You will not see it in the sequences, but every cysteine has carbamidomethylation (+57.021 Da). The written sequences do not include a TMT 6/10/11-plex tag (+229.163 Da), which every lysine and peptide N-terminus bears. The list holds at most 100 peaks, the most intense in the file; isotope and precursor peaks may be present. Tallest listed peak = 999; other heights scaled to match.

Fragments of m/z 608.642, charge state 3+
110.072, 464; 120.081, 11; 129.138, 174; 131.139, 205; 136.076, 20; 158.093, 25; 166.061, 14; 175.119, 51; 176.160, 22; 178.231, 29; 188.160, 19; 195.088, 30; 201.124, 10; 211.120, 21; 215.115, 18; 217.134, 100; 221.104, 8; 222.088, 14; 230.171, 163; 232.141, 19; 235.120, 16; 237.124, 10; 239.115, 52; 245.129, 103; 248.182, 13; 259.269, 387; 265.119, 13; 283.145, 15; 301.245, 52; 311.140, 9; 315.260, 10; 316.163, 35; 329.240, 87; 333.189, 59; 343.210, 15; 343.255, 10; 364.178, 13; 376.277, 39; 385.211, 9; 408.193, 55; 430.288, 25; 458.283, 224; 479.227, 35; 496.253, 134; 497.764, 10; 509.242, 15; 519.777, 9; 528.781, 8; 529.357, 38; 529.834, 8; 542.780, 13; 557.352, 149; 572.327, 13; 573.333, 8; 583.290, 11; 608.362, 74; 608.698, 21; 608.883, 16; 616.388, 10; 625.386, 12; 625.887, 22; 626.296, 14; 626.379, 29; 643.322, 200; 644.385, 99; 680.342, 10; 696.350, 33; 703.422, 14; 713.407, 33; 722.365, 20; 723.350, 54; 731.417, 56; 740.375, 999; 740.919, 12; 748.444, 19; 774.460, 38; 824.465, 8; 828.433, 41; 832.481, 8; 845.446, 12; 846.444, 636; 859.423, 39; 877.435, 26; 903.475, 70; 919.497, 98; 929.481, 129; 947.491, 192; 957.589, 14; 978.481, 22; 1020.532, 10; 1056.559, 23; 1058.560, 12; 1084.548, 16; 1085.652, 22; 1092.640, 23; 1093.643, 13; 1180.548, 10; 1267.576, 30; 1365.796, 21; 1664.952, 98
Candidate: VEVSSDTHPFYTGR
P(correct): 99%
Molecular formula: C78[13C]4H123N20[15N]O26; Calculated mass: 1822.9053 Da; Cleavages seen: 13 of 13; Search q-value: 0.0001; Organism: Bacillus subtilis; Stretches of unproven order: none
Fragment matches: immonium H 110.072 | immonium F 120.081 | tag reporter 129.138 | tag reporter 131.139 | immonium Y 136.076 | y(1)-NH3 158.093 | y(1) 175.119 | TH-CO internal 211.120 | y(2)-NH3 215.115 | PF-CO internal 217.134 | TH-H2O internal 221.104 | intact tag 230.171 | y(2) 232.141 | HP internal 235.120 | YT-CO internal 237.124 | TH internal 239.115 | PF internal 245.129 | YT internal 265.119 | FY-CO internal 283.145 | a(1) 301.245 | FY internal 311.140 | y(3)-NH3 316.163 | b(1) 329.240 | y(3) 333.189 | PFY internal 408.193 | a(2) 430.288 | b(2) 458.283 | y(4)-NH3 479.227 | y(4) 496.253 | PFYT internal 509.242 | a(3) 529.357 | b(8)++ 542.780 | b(3) 557.352 | a(4) 616.388 | y(5)-NH3 626.296 | b(4)-H2O 626.379 | y(5) 643.322 | b(4) 644.385 | a(5) 703.422 | b(5)-H2O 713.407 | y(6)-H2O 722.365 | y(6)-NH3 723.350 | b(5) 731.417 | y(6) 740.375 | b(6)-H2O 828.433 | b(6) 846.444 | y(7)-H2O 859.423 | y(7) 877.435 | a(7) 919.497 | b(7)-H2O 929.481 | b(7) 947.491 | y(8) 978.481 | a(8) 1056.559 | b(8) 1084.548 | y(10) 1180.548 | y(11) 1267.576

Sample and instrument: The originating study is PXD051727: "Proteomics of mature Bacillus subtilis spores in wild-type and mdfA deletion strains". Species: Bacillus subtilis PY79. Experimental condition: strain: PY79; material: mature spores; extract: high pH reversed-phase peptide fraction; fraction: 3. The protease used was trypsin. The spectra were recorded on Orbitrap Fusion.